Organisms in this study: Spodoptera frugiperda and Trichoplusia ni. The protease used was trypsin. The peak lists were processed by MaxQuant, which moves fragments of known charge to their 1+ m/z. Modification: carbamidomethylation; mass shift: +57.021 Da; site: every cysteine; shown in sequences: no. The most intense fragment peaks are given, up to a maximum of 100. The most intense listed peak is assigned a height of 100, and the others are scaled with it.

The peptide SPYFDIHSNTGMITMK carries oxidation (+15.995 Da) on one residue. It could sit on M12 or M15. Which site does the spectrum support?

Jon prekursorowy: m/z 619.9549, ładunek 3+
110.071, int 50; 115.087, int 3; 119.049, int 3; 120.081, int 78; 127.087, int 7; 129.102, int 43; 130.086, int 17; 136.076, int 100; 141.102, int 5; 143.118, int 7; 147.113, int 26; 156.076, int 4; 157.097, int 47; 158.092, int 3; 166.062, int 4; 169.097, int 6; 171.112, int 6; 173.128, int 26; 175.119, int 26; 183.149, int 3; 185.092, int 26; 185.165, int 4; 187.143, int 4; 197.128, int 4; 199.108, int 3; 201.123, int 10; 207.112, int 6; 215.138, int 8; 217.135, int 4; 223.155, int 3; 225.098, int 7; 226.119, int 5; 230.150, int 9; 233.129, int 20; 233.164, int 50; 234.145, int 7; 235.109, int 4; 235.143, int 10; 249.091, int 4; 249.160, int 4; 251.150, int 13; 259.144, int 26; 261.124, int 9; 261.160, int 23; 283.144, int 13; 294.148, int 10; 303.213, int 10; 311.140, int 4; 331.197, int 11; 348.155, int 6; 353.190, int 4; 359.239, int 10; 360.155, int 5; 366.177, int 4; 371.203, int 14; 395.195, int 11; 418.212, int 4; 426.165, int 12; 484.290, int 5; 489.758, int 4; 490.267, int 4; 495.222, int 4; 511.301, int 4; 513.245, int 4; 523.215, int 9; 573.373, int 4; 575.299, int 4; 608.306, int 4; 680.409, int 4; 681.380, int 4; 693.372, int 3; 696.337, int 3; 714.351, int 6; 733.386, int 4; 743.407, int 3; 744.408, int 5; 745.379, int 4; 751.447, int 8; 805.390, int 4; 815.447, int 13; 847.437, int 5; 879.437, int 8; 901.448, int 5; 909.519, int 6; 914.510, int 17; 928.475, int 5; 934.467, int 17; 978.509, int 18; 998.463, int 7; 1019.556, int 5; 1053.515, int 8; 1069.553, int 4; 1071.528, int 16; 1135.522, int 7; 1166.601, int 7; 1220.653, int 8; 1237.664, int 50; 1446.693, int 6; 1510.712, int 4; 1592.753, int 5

The position is M15, as in SPYFDIHSNTGMITM[Oxidation]K. When tested against y2 at 294.148 and y3 at 395.195, the placement at M15 holds and the placement at M12 does not.

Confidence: very strong, 99%
Assignments: {"147.11": "y1", "294.15": "y2", "395.20": "y3", "696.34": "y6", "998.46": "y9", "1135.52": "y10", "1510.71": "y13", "185.09": "b2", "348.16": "b3", "495.22": "b4", "129.10": "y1-H2O", "130.09": "y1-NH3", "230.15": "y2-CH4SO", "331.20": "y3-CH4SO", "490.27": "y4-H2O", "733.39": "y7-CH4SO", "847.44": "y8-CH4SO", "934.47": "y9-CH4SO", "1071.53": "y10-CH4SO", "1446.69": "y13-CH4SO", "157.10": "a2", "366.18": "int. DIH", "426.17": "int. YFD", "513.25": "int. FDIH", "523.22": "int. PYFD", "110.07": "Imm-H", "120.08": "Imm-F", "136.08": "Imm-Y"}